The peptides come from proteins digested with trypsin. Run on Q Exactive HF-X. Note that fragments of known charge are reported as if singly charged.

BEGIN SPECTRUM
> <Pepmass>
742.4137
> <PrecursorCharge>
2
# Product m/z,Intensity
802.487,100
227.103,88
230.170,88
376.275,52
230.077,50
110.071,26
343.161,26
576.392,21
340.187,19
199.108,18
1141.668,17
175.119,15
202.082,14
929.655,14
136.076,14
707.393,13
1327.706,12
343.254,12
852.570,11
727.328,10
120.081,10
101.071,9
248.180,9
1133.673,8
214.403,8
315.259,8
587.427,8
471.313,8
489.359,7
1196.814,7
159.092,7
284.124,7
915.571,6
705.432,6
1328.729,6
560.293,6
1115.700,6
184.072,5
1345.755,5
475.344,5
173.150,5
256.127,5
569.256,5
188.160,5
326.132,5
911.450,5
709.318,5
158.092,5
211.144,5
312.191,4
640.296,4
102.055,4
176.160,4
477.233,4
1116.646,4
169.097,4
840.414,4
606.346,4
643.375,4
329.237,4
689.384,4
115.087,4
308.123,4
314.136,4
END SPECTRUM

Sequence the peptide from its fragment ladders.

For the precursor at m/z 742.4137 in charge state 2+, the neutral mass is 1482.813 Da.

For the y series, read from the C-terminus and start from water plus a proton (19.018):
y1 376.275: +357.257 = K(+229.16)
y2 489.359: +113.084 = L/I
y3 576.392: +87.033 = S
y4 705.432: +129.040 = E
y5 802.487: +97.055 = P
y6 915.571: +113.084 = L/I
y8 1141.668: +226.097 = a gap that could be E + P
From the last y ion to the whole peptide (MH+): 342.15 = an unresolved gap

The b series goes from the N-terminus, and its starting value is a proton (1.007):
b2 230.077: +229.070 = a gap that could be D + N
b3 343.161: +113.084 = L/I
b5 569.256: +226.095 = a gap that could be E + P

Putting the steps together: (229.070 Da)L(226.095 Da)LPESLK[+229.1629]. This is not a full sequence. I and L are not distinguished.

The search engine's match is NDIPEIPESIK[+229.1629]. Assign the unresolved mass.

ND weighs 229.070, for the gap of 229.070.
PE weighs 226.095, for the gap of 226.095.
The peptide's calculated mass is 1482.813 Da.

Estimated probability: 0.99
Assigned peaks: immonium E at 102.055, a2 at 202.082, b2 at 230.077, cleaved tag at 230.170, int. PES at 314.136, b3-NH3 at 326.132, int. IPE at 340.187, b3 at 343.161, y1 at 376.275, y2 at 489.359, b5 at 569.256, y3 at 576.392, y4 at 705.432, y5 at 802.487, y6 at 915.571, y8 at 1141.668